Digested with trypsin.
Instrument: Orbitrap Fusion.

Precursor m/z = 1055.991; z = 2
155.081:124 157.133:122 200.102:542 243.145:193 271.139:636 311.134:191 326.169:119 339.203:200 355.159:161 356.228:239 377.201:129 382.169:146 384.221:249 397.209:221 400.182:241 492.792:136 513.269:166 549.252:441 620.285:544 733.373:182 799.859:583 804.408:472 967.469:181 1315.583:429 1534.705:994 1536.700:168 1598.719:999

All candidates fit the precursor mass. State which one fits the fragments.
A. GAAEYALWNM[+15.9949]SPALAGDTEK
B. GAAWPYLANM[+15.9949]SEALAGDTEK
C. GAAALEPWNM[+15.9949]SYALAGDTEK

(C)

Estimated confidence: secure
Peak annotations: y3+ at 377.201; y5+ at 549.252; y6+ at 620.285; y7+ at 733.373; y8+ at 804.408; y9+ at 967.469; y12+ at 1315.583; y14+ at 1598.719; y14++ at 799.859; b3+ at 200.102; b4+ at 271.139; b5+ at 384.221; b6+ at 513.269; y14-CH4SO+ at 1534.705; a4+ at 243.145; a5+ at 356.228